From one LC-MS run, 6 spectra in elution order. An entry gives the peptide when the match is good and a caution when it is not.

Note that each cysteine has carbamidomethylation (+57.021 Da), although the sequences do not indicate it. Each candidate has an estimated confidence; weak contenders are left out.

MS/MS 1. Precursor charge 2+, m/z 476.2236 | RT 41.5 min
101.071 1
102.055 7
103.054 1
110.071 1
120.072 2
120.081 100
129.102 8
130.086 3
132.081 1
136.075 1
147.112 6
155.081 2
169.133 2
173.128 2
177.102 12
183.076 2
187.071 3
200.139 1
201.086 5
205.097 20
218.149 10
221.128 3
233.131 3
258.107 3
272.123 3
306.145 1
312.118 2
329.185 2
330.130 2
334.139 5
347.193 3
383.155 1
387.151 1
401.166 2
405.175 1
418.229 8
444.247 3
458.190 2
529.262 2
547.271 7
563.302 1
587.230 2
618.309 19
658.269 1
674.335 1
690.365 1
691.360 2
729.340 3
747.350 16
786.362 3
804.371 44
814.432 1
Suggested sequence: FGEAEAEAK, 99%
Calculated monoisotopic mass: 950.4345 Da; Observed mass: 950.433 Da
Fragment assignments:
101.071 1 none
102.055 7 imm E
103.054 1 none
110.071 1 none
120.072 2 none
120.081 100 imm F
129.102 8 y1-H2O
130.086 3 y1-NH3
132.081 1 none
136.075 1 none
147.112 6 y1
155.081 2 none
169.133 2 none
173.128 2 none
177.102 12 a2
183.076 2 internal-EA-H2O
187.071 3 internal-GE
200.139 1 y2-H2O
201.086 5 internal-EA
205.097 20 b2
218.149 10 y2
221.128 3 none
233.131 3 none
258.107 3 internal-GEA
272.123 3 internal-AEA
306.145 1 a3
312.118 2 internal-EAE-H2O
329.185 2 y3-H2O
330.130 2 internal-EAE
334.139 5 b3
347.193 3 y3
383.155 1 none
387.151 1 internal-GEAE
401.166 2 internal-EAEA
405.175 1 b4
418.229 8 y4
444.247 3 none
458.190 2 none
529.262 2 y5-H2O
547.271 7 y5
563.302 1 none
587.230 2 none
618.309 19 y6
658.269 1 none
674.335 1 none
690.365 1 none
691.360 2 none
729.340 3 y7-H2O
747.350 16 y7
786.362 3 y8-H2O
804.371 44 y8
814.432 1 none

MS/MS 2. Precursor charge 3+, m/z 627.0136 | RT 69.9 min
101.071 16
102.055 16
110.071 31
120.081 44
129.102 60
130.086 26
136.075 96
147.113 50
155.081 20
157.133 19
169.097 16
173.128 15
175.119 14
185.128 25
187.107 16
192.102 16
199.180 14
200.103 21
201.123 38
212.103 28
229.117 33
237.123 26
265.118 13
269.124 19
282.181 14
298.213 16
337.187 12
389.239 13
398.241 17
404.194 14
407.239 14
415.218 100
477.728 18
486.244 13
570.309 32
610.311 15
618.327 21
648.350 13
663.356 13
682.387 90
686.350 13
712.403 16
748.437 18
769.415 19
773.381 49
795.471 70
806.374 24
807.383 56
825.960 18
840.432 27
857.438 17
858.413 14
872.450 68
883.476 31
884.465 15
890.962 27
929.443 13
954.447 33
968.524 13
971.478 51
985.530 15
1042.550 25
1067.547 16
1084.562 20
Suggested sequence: IDLNKSDANIIGHVLEK, 99%
Calculated monoisotopic mass: 1878.0211 Da; Observed mass: 1878.019 Da
Fragment assignments:
101.071 16 none
102.055 16 imm E
110.071 31 imm H
120.081 44 none
129.102 60 y1-H2O
130.086 26 y1-NH3
136.075 96 none
147.113 50 y1
155.081 20 none
157.133 19 none
169.097 16 none
173.128 15 none
175.119 14 none
185.128 25 none
187.107 16 none
192.102 16 none
199.180 14 none
200.103 21 none
201.123 38 a2
212.103 28 none
229.117 33 b2
237.123 26 none
265.118 13 none
269.124 19 none
282.181 14 none
298.213 16 none
337.187 12 none
389.239 13 y3
398.241 17 y7++
404.194 14 none
407.239 14 internal-IGHV
415.218 100 none
477.728 18 b9-NH3++
486.244 13 b9++
570.309 32 none
610.311 15 none
618.327 21 none
648.350 13 y12++
663.356 13 none
682.387 90 y6
686.350 13 none
712.403 16 y13++
748.437 18 none
769.415 19 y14++
773.381 49 none
795.471 70 y7
806.374 24 none
807.383 56 none
825.960 18 y15++
840.432 27 none
857.438 17 b8
858.413 14 none
872.450 68 none
883.476 31 y16++
884.465 15 none
890.962 27 none
929.443 13 none
954.447 33 b9-NH3
968.524 13 none
971.478 51 b9
985.530 15 none
1042.550 25 none
1067.547 16 none
1084.562 20 b10

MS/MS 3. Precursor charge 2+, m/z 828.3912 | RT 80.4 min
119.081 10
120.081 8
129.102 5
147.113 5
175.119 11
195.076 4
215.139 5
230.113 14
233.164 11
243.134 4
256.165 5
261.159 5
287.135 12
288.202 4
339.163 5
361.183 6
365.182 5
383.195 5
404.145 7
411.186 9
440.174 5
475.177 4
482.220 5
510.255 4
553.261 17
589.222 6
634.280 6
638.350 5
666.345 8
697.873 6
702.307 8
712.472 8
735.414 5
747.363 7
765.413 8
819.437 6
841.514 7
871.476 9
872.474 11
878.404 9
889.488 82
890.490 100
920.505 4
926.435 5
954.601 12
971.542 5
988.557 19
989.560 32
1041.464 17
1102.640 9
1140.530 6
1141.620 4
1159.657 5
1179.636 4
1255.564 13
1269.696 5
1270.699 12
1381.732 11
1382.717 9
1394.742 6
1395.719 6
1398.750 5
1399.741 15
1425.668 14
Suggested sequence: TQGIDVYMLTGDGER with an M+1 precursor, 99%
Calculated monoisotopic mass: 1653.7668 Da; Observed mass: 1654.768 Da (M+1 peak)
Fragment assignments:
119.081 10 none
120.081 8 none
129.102 5 none
147.113 5 none
175.119 11 y1
195.076 4 none
215.139 5 none
230.113 14 b2
233.164 11 none
243.134 4 none
256.165 5 none
261.159 5 none
287.135 12 b3
288.202 4 none
339.163 5 none
361.183 6 y3
365.182 5 y7-H2O++
383.195 5 b4-NH3
404.145 7 none
411.186 9 none
440.174 5 none
475.177 4 none
482.220 5 none
510.255 4 none
553.261 17 none
589.222 6 none
634.280 6 y6
638.350 5 none
666.345 8 none
697.873 6 none
702.307 8 none
712.472 8 none
735.414 5 none
747.363 7 y7
765.413 8 none
819.437 6 none
841.514 7 none
871.476 9 none
872.474 11 none
878.404 9 y8
889.488 82 none
890.490 100 none
920.505 4 none
926.435 5 none
954.601 12 none
971.542 5 none
988.557 19 none
989.560 32 none
1041.464 17 y9
1102.640 9 none
1140.530 6 y10
1141.620 4 none
1159.657 5 none
1179.636 4 none
1255.564 13 y11
1269.696 5 none
1270.699 12 none
1381.732 11 none
1382.717 9 none
1394.742 6 none
1395.719 6 none
1398.750 5 none
1399.741 15 none
1425.668 14 y13

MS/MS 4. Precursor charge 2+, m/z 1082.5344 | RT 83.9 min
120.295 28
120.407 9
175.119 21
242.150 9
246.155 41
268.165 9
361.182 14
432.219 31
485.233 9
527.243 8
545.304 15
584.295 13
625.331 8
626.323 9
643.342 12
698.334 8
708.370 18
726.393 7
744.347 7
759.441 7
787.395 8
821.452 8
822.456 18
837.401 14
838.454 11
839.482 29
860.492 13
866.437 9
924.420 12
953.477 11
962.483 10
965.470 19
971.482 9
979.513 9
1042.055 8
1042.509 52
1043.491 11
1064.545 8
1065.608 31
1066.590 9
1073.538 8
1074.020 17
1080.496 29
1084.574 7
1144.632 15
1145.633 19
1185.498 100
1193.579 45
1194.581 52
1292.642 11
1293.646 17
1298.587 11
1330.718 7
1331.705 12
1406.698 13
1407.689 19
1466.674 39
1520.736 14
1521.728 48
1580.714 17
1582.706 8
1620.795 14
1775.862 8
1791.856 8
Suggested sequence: ATLSGNVN[Deamidated]NVLDQEYIADAR, 70%; ATLSGNVNN[Deamidated]VLDQEYIADAR, 25%
The fragments leave the site open.
Observed mass: 2163.054 Da
Fragment assignments for the first candidate:
120.295 28 none
120.407 9 none
175.119 21 y1
242.150 9 none
246.155 41 y2
268.165 9 b3-H2O
361.182 14 y3
432.219 31 y4
485.233 9 none
527.243 8 b6-NH3
545.304 15 y5
584.295 13 none
625.331 8 b7-H2O
626.323 9 b7-NH3
643.342 12 b7
698.334 8 none
708.370 18 y6
726.393 7 none
744.347 7 none
759.441 7 none
787.395 8 none
821.452 8 none
822.456 18 none
837.401 14 y7
838.454 11 none
839.482 29 none
860.492 13 none
866.437 9 none
924.420 12 none
953.477 11 b10-H2O
962.483 10 none
965.470 19 y8
971.482 9 b10
979.513 9 none
1042.055 8 none
1042.509 52 none
1043.491 11 none
1064.545 8 none
1065.608 31 none
1066.590 9 none
1073.538 8 parent-H2O++
1074.020 17 parent-NH3++
1080.496 29 y9
1084.574 7 b11
1144.632 15 none
1145.633 19 none
1185.498 100 none
1193.579 45 y10
1194.581 52 y10 iso1
1292.642 11 y11
1293.646 17 y11 iso1
1298.587 11 none
1330.718 7 none
1331.705 12 none
1406.698 13 y12
1407.689 19 none
1466.674 39 none
1520.736 14 none
1521.728 48 y13
1580.714 17 none
1582.706 8 none
1620.795 14 y14
1775.862 8 none
1791.856 8 y16

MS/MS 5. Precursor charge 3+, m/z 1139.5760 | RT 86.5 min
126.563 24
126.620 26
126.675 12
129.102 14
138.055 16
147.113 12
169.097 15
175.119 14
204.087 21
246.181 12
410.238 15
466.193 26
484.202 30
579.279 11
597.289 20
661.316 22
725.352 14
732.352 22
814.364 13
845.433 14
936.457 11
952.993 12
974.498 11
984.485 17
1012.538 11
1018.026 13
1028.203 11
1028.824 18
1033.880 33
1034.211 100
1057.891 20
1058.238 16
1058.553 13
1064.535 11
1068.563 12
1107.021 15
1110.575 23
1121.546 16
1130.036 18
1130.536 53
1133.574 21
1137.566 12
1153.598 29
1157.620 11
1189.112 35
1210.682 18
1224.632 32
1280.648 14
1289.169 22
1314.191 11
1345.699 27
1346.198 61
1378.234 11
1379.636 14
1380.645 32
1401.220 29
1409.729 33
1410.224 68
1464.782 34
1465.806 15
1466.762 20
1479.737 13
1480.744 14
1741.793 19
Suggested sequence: EDAPAIQNQAASTTLGDIDALAALKEQM[Oxidation]EAGKK with an M+2 precursor, 80%; anything else, 20%
Observed mass: 3415.706 Da (M+2 peak)
Fragment assignments:
126.563 24 none
126.620 26 none
126.675 12 none
129.102 14 y1-H2O
138.055 16 none
147.113 12 y1
169.097 15 none
175.119 14 none
204.087 21 none
246.181 12 none
410.238 15 internal-PAIQ
466.193 26 b5-H2O
484.202 30 b5
579.279 11 b6-H2O
597.289 20 b6
661.316 22 none
725.352 14 b7
732.352 22 none
814.364 13 none
845.433 14 none
936.457 11 y8
952.993 12 none
974.498 11 none
984.485 17 none
1012.538 11 none
1018.026 13 none
1028.203 11 none
1028.824 18 none
1033.880 33 none
1034.211 100 none
1057.891 20 none
1058.238 16 none
1058.553 13 none
1064.535 11 y9
1068.563 12 none
1107.021 15 none
1110.575 23 none
1121.546 16 none
1130.036 18 none
1130.536 53 none
1133.574 21 none
1137.566 12 none
1153.598 29 y22++
1157.620 11 none
1189.112 35 y23++
1210.682 18 none
1224.632 32 y24++
1280.648 14 none
1289.169 22 none
1314.191 11 none
1345.699 27 y26++
1346.198 61 y26++ iso1
1378.234 11 none
1379.636 14 none
1380.645 32 b14-H2O
1401.220 29 y27-NH3++
1409.729 33 y27++
1410.224 68 y27++ iso1
1464.782 34 none
1465.806 15 none
1466.762 20 none
1479.737 13 none
1480.744 14 none
1741.793 19 none

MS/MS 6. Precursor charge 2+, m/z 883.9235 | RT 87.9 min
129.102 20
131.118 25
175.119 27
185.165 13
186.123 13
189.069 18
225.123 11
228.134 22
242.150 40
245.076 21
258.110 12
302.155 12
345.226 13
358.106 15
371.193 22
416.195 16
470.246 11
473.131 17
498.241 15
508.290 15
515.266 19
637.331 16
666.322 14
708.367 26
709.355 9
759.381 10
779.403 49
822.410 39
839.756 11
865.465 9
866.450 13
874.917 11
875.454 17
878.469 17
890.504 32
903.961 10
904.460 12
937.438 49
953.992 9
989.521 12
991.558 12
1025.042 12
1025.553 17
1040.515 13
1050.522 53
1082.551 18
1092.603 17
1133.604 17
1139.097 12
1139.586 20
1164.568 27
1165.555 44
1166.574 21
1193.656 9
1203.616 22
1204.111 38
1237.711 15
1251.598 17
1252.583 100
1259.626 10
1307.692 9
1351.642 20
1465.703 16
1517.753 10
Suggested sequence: GMLNVSDLN[Deamidated]GVNTFER, 99%
Calculated monoisotopic mass: 1765.8305 Da; Observed mass: 1765.832 Da
Fragment assignments:
129.102 20 none
131.118 25 none
175.119 27 y1
185.165 13 none
186.123 13 none
189.069 18 b2
225.123 11 none
228.134 22 none
242.150 40 none
245.076 21 none
258.110 12 none
302.155 12 b3
345.226 13 none
358.106 15 none
371.193 22 none
416.195 16 b4
470.246 11 none
473.131 17 none
498.241 15 b5-NH3
508.290 15 none
515.266 19 b5
637.331 16 none
666.322 14 y5
708.367 26 none
709.355 9 none
759.381 10 none
779.403 49 none
822.410 39 y7
839.756 11 none
865.465 9 none
866.450 13 none
874.917 11 parent-H2O++
875.454 17 none
878.469 17 none
890.504 32 none
903.961 10 none
904.460 12 none
937.438 49 y8
953.992 9 none
989.521 12 none
991.558 12 none
1025.042 12 none
1025.553 17 none
1040.515 13 none
1050.522 53 y9
1082.551 18 none
1092.603 17 none
1133.604 17 none
1139.097 12 none
1139.586 20 none
1164.568 27 none
1165.555 44 y10
1166.574 21 none
1193.656 9 none
1203.616 22 none
1204.111 38 none
1237.711 15 none
1251.598 17 none
1252.583 100 y11
1259.626 10 none
1307.692 9 none
1351.642 20 y12
1465.703 16 y13
1517.753 10 none

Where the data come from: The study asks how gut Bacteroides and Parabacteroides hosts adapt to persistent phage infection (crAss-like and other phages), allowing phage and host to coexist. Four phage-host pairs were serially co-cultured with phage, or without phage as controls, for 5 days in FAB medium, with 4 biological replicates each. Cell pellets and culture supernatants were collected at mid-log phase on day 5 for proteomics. The enzyme used for digestion was trypsin. MS instrument: Orbitrap Exploris 480 | fragmentation: HCD.